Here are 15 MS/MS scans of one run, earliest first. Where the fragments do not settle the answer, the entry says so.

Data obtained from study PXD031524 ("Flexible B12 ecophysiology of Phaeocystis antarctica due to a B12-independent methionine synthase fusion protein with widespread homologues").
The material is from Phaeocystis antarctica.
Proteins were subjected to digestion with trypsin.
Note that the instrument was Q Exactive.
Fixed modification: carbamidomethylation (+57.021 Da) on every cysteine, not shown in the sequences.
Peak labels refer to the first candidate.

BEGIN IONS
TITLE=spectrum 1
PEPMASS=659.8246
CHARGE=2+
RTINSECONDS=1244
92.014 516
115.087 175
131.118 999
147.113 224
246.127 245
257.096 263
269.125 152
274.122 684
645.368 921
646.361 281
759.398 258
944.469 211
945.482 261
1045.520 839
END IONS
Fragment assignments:
147.11	y1
645.37	y6
759.40	y7
944.47	y9
1045.52	y10
274.12	b2
246.13	a2
Proposed sequence: LCTGQNPQSSVK (0.90)
Mass error: -0.0 ppm
Cleavages seen: 5 of 11
Source protein: DJ-1/PfpI domain-containing protein (PANT1444_LOCUS17454, A0A7S0NBL2)
Species: Phaeocystis antarctica

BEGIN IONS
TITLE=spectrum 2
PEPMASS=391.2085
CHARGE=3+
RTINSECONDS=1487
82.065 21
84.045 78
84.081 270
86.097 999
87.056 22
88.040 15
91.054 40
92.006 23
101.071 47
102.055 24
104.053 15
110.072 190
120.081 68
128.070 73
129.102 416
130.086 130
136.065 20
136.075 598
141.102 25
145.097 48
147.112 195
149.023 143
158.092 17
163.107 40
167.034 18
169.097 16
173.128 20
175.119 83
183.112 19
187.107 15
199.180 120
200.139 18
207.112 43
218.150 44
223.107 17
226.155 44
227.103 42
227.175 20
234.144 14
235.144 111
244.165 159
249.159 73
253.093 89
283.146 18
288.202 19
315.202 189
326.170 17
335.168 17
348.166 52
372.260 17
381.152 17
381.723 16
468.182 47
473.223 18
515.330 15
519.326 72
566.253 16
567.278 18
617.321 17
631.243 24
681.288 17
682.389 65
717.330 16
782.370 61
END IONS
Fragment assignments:
147.11	y1
218.15	y2
315.20	y3
782.37	y7
473.22	y8 2+
227.18	b2
129.10	y1-H2O
130.09	y1-NH3
200.14	y2-H2O
199.18	a2
141.10	int. PA-CO
169.10	int. PA
253.09	int. HD
381.15	int. QHD
468.18	int. SQHD
84.05	imm(Q-NH3)
84.08	imm(K-NH3)
86.10	imm(L/I)
88.04	imm(D)
101.07	imm(Q)
110.07	imm(H)
136.08	imm(Y)
Proposed sequence: ILYSQHDPAK (0.99)
Mass error: +0.3 ppm
Cleavages seen: 5 of 9
Source protein: Proteasome subunit alpha type (PANT1444_LOCUS3199, A0A7S0E4D6)
Species: Phaeocystis antarctica

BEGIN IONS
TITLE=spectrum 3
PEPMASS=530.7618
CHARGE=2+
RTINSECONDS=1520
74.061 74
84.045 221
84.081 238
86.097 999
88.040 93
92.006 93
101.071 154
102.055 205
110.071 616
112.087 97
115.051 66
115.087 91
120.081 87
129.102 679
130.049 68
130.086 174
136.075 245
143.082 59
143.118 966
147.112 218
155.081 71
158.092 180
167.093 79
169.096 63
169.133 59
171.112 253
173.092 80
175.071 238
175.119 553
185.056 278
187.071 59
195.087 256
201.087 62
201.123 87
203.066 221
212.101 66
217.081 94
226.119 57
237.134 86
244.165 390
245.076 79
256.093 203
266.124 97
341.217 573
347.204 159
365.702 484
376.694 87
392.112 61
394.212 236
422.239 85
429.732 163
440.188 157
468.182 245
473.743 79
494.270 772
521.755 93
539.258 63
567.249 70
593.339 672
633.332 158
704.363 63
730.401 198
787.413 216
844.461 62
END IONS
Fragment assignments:
175.12	y1
347.20	y3
494.27	y4
593.34	y5
730.40	y6
365.70	y6 2+
787.41	y7
394.21	y7 2+
429.73	y8 2+
203.07	b2
468.18	b5
567.25	b6
158.09	y1-NH3
185.06	b2-H2O
256.09	b3-H2O
88.04	a1
175.07	a2
440.19	a5
539.26	a6
521.76	prec-H2O 2+
155.08	int. AT-H2O
167.09	int. GH-CO
173.09	int. AT
195.09	int. GH
237.13	int. HV
266.12	int. AGH
74.06	imm(T)
110.07	imm(H)
112.09	imm(R-NH3)
120.08	imm(F)
Proposed sequence: DSAGHVFATR (0.99)
Mass error: -0.7 ppm
Cleavages seen: 7 of 9
Source protein: 40S ribosomal protein S4 (PANT1444_LOCUS15742, A0A7S0F2Y9)
Species: Phaeocystis antarctica

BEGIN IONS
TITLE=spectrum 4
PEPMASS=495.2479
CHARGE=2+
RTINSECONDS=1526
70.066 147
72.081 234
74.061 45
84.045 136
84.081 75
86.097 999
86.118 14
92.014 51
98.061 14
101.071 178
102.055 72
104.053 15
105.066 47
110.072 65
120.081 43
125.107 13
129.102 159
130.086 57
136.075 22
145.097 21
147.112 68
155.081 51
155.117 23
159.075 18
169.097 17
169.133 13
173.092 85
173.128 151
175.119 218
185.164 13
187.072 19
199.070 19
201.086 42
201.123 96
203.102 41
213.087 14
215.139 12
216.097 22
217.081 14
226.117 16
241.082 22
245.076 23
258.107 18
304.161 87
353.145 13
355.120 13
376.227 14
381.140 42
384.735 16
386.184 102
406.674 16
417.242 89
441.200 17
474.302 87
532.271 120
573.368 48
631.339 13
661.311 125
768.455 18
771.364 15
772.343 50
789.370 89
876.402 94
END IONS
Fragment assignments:
175.12	y1
304.16	y2
417.24	y3
532.27	y4
661.31	y5
789.37	y6
876.40	y7
201.12	b2
771.36	y6-H2O
772.34	y6-NH3
386.18	y6-H2O 2+
441.20	b4-NH3
173.13	a2
216.10	int. SQ
217.08	int. ED-CO
245.08	int. ED
258.11	int. QE
84.05	imm(E-H2O)
86.10	imm(L/I)
101.07	imm(Q)
102.06	imm(E)
Proposed sequence: LSQEDIER (0.99)
Mass error: -1.3 ppm
Cleavages seen: 7 of 7
Source protein: Uncharacterized protein (PANT1444_LOCUS8548, A0A7S0EII7)
Species: Phaeocystis antarctica

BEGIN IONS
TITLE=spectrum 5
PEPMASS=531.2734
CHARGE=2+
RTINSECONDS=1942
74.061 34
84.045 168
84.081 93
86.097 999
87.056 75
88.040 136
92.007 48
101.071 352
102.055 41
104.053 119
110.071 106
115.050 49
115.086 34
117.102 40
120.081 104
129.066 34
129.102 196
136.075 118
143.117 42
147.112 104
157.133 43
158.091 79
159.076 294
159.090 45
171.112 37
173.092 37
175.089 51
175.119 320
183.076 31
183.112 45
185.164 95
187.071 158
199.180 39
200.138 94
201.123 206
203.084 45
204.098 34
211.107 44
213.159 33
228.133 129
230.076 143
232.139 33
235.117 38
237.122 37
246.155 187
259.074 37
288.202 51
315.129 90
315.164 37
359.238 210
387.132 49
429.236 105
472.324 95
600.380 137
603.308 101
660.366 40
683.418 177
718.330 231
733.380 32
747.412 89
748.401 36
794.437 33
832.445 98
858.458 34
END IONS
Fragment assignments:
175.12	y1
246.16	y2
359.24	y3
472.32	y4
600.38	y5
747.41	y6
187.07	b2
315.13	b3
158.09	y1-NH3
683.42	y6-CH4SO
88.04	a1
159.08	a2
84.05	imm(Q-NH3)
86.10	imm(L/I)
101.07	imm(Q)
104.05	imm(M)
Proposed sequence: DAQM[+15.9949]QLLAR (0.99)
Mass error: -1.2 ppm
Cleavages seen: 7 of 8
Source protein: Fructose-bisphosphate aldolase (PANT1444_LOCUS15377, A0A7S0EZV7)
Species: Phaeocystis antarctica

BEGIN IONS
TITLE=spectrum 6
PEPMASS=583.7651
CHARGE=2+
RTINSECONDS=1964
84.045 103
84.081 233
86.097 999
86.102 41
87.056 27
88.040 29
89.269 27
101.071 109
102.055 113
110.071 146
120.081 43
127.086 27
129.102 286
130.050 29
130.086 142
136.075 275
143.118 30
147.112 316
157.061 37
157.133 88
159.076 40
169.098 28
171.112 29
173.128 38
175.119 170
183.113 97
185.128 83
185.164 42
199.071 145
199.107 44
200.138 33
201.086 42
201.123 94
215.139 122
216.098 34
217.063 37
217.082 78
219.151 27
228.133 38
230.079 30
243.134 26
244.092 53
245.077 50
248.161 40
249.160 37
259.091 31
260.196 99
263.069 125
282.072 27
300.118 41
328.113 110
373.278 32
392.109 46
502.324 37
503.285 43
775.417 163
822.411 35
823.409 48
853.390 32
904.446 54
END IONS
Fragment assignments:
147.11	y1
260.20	y2
373.28	y3
502.32	y4
775.42	y7
904.45	y8
263.07	b2
392.11	b3
129.10	y1-H2O
130.09	y1-NH3
199.07	b2-CH4SO
328.11	b3-CH4SO
84.05	imm(E-H2O)
84.08	imm(K-NH3)
86.10	imm(L/I)
88.04	imm(D)
102.06	imm(E)
Proposed sequence: M[+15.9949]DEGSEELLK (0.99)
Mass error: -1.4 ppm
Cleavages seen: 6 of 9
Source protein: ATP synthase subunit alpha (atpA, G9FIC2)
Species: Phaeocystis antarctica

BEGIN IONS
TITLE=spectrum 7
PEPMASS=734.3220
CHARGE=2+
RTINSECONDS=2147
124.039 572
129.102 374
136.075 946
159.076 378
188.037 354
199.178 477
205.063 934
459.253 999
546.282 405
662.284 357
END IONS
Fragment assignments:
459.25	y5
546.28	y6
205.06	b2
129.10	y1-H2O
159.08	int. GT
Proposed sequence: GM[+15.9949]LDTCDLSPGGTK (0.60)

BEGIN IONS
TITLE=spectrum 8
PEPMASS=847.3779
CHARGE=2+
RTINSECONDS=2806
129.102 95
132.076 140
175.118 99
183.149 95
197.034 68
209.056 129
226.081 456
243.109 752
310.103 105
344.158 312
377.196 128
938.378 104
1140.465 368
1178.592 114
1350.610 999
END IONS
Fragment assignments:
175.12	y1
377.20	y3
938.38	y8
1140.47	y10
1350.61	y12
243.11	b2
344.16	b3
226.08	b2-NH3
Proposed sequence: NQTPITTEEGMDMAR (0.90)
Mass error: -2.0 ppm
Cleavages seen: 6 of 14
Source protein: Uncharacterized protein (PANT1444_LOCUS16949, A0A7S0F3U2)
Species: Phaeocystis antarctica

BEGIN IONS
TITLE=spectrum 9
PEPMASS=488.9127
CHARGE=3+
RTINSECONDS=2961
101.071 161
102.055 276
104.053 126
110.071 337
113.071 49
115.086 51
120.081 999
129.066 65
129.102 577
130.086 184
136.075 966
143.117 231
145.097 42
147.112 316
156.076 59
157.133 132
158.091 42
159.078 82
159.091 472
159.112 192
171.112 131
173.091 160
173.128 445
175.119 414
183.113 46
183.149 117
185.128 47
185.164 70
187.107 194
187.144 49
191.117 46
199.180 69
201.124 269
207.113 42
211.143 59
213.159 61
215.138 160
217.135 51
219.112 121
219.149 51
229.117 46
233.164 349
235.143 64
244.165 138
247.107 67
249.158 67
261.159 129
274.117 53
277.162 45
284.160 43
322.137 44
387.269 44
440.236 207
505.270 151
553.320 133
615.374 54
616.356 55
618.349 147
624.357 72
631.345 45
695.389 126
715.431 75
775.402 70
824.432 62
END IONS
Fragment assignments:
175.12	y1
440.24	y3
553.32	y4
277.16	y4 2+
624.36	y5
695.39	y6
824.43	y7
158.09	y1-NH3
274.12	b2-H2O
101.07	a1
102.06	imm(E)
110.07	imm(H)
136.08	imm(Y)
Proposed sequence: QYYSVEAAIHQR (0.99)
Mass error: +0.4 ppm
Cleavages seen: 6 of 11
Source protein: 40S ribosomal protein S26 (PANT1444_LOCUS1676, A0A7S0HCR9)
Species: Phaeocystis antarctica

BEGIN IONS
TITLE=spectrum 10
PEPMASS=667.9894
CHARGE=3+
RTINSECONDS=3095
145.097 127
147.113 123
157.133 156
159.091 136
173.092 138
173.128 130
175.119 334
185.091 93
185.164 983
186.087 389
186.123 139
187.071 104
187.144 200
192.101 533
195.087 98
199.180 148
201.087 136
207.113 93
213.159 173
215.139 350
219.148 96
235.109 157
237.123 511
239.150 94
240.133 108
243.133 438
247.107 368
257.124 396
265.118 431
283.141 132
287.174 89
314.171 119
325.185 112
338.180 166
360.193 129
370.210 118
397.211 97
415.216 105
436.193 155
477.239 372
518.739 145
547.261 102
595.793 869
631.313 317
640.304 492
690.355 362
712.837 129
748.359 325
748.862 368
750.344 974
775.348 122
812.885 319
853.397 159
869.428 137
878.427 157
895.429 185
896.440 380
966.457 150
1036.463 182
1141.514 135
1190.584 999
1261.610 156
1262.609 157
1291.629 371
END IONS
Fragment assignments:
147.11	y1
243.13	b2
240.13	b4 2+
1261.61	b10
631.31	b10 2+
712.84	b11 2+
748.36	b12 2+
215.14	a2
748.86	b12 2+ isotope
1262.61	b10 isotope
Proposed sequence: ELVHDFYNSRYASCLK (0.90)
Mass error: +2.5 ppm
Cleavages seen: 6 of 15

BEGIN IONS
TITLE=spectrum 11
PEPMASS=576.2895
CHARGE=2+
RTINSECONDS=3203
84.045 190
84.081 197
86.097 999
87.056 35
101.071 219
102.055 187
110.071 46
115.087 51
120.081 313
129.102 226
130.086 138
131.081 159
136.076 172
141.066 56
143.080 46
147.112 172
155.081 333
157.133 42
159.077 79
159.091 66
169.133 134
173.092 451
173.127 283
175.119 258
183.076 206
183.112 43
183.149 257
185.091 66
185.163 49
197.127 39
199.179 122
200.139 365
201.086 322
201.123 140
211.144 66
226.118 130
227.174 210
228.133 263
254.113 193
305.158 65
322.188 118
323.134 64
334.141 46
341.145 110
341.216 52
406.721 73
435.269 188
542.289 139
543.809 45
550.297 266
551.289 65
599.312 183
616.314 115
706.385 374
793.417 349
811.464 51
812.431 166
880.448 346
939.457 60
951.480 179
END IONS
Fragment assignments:
175.12	y1
322.19	y2
435.27	y3
550.30	y4
706.39	y6
793.42	y7
880.45	y8
951.48	y9
201.09	b2
305.16	y2-NH3
183.08	b2-H2O
254.11	b3-H2O
341.15	b4-H2O
102.06	a1
173.09	a2
115.09	int. AA-CO
131.08	int. AS-CO
141.07	int. AS-H2O
143.08	int. AA
159.08	int. AS
84.05	imm(E-H2O)
86.10	imm(L/I)
120.08	imm(F)
Proposed sequence: EAASSGVDIFR (0.99)
Mass error: +2.3 ppm
Cleavages seen: 8 of 10

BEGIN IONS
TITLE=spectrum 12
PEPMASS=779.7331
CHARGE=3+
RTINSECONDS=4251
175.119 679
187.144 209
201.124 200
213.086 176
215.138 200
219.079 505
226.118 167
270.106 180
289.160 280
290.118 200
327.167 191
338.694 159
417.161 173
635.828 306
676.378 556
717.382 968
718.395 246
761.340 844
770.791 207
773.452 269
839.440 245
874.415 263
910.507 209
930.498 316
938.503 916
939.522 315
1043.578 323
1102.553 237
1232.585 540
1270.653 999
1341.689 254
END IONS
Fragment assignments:
175.12	y1
289.16	y3
761.34	y7
874.42	y8
676.38	b7
338.69	b7 2+
839.44	b8
938.50	b9
910.51	a9
226.12	int. GPA
327.17	int. PTQ
Proposed sequence: KGPAPPQYVPTQAQLDELDGGR (0.90)
Mass error: +0.6 ppm
Cleavages seen: 7 of 21
Source protein: serine--tRNA ligase (PANT1444_LOCUS15412, A0A7S0F1D6)
Species: Phaeocystis antarctica

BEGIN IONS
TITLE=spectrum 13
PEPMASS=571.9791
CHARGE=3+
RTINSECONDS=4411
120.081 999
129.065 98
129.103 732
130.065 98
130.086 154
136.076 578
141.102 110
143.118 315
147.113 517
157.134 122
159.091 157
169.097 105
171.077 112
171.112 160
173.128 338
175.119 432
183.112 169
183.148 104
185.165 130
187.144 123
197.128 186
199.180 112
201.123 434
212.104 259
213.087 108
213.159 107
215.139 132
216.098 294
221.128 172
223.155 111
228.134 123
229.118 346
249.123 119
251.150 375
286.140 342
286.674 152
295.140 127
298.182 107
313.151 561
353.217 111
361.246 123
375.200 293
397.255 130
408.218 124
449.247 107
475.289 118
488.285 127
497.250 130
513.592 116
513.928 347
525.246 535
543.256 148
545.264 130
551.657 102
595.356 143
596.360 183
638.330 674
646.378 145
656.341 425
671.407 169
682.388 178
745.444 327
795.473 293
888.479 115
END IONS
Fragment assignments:
147.11	y1
397.26	y3
595.36	y5
298.18	y5 2+
682.39	y6
795.47	y7
216.10	b2
129.10	y1-H2O
130.09	y1-NH3
120.08	imm(F)
Proposed sequence: TNTEFVQVLSPTHLK (0.90)
Mass error: +3.3 ppm
Cleavages seen: 6 of 14
Source protein: diaminopimelate epimerase (PANT1444_LOCUS12399, A0A7S0ETS4)
Species: Phaeocystis antarctica

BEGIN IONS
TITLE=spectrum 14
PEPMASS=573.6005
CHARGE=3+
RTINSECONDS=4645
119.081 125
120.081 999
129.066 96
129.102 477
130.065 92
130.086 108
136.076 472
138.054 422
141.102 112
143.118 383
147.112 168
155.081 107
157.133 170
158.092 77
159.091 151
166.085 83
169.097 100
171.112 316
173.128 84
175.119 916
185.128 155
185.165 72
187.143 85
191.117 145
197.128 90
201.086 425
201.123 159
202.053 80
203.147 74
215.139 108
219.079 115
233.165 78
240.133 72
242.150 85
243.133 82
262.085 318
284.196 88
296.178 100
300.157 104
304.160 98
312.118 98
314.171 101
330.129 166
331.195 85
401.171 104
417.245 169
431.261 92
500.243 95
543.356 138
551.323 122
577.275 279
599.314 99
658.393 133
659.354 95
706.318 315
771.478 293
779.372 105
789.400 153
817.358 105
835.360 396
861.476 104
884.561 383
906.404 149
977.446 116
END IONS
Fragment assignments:
175.12	y1
304.16	y2
417.25	y3
577.28	y4
706.32	y5
835.36	y6
906.40	y7
977.45	y8
171.11	b2
300.16	b3
158.09	y1-NH3
817.36	y6-H2O
143.12	a2
312.12	int. AEE-H2O
314.17	int. EAL
330.13	int. AEE
Proposed sequence: VAEEALEAAEECLER (0.99)
Mass error: -1.9 ppm
Cleavages seen: 10 of 14
Source protein: EF-hand domain-containing protein (PANT1444_LOCUS5091, A0A7S0E816)
Species: Phaeocystis antarctica

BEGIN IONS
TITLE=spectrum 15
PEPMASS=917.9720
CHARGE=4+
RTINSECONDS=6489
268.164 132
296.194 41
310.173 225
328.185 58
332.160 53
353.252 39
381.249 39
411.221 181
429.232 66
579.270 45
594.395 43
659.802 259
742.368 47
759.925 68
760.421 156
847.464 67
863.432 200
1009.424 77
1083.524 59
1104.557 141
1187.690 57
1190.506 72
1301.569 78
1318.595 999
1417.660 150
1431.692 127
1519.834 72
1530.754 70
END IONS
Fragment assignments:
310.17	y2
579.27	y5
863.43	y7
1318.60	y11
659.80	y11 2+
1417.66	y12
1530.75	y13
328.19	b3
429.23	b4
1301.57	y11-NH3
411.22	b4-H2O
268.16	int. PIG
381.25	int. PIGL
Proposed sequence: DLVTILSGTEHGYTLGTPIGLLVPNEDQRPGDYK (0.60)